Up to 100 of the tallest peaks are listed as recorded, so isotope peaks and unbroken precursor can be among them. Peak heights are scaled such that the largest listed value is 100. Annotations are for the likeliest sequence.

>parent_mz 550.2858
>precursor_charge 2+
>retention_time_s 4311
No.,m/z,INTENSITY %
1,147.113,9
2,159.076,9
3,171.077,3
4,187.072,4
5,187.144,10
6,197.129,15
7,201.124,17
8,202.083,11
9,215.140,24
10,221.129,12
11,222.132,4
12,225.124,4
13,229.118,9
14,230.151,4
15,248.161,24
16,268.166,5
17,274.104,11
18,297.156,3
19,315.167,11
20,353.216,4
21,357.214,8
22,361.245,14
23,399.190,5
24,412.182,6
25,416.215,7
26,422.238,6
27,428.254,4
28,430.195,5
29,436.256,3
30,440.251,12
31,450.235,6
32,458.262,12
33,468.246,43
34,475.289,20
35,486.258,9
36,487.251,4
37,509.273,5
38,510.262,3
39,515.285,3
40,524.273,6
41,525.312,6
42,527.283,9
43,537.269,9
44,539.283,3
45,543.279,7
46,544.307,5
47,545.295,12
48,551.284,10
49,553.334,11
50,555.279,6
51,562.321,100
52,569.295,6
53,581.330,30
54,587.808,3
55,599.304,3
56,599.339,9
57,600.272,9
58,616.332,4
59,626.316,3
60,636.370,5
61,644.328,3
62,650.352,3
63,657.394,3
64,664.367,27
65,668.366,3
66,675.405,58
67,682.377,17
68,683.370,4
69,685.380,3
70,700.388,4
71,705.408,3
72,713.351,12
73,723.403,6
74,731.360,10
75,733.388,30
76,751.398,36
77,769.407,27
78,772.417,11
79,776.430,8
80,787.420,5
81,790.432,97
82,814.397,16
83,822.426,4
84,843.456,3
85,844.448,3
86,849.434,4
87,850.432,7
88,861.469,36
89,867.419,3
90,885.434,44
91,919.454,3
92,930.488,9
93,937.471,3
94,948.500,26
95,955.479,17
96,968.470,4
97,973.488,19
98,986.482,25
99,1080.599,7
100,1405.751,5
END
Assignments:
a2: 187.144
b2-18: 197.129
b2: 215.140
b3-18: 268.166
y6-17^2+: 399.190
y5: 713.351
y6: 814.397
y7-18: 867.419
y7: 885.434
y8-18: 968.470
y8: 986.482
Possible peptides: {"ITATLMMYR": 0.90}
Modified residues: none
Formula: C48H82N12O13S2
Monoisotopic mass: 1098.5566 Da
Cleavages seen: 4 of 8
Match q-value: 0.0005
Source protein: Uncharacterized protein (g.16097, A0A1B6G5A7)
Measured neutral mass: 1098.557 Da
Residues whose order the peaks leave open: L5-R9
Likely interfering peptide: EIKDLTSADLSNLTK, 3+, precursor 549.96. Ions: y1 147.113, y2 248.161, y3 361.245, y4 475.289, b4 486.258, y5 562.321, b5 599.339, y6 675.405, b6 700.388, b7 787.420, y7 790.432, y8 861.469, y9 948.500, b9 973.488, y13 1405.751

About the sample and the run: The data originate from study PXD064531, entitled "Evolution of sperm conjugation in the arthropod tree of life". Conditions of this sample: organism: Cuerna striata; material: spermatostyles (pooled from several males); extract: SDS-PAGE gel slice, in-gel tryptic digest; fraction: gel slice 2. Cleavage enzyme: trypsin. Spectrometer: Orbitrap Fusion Lumos.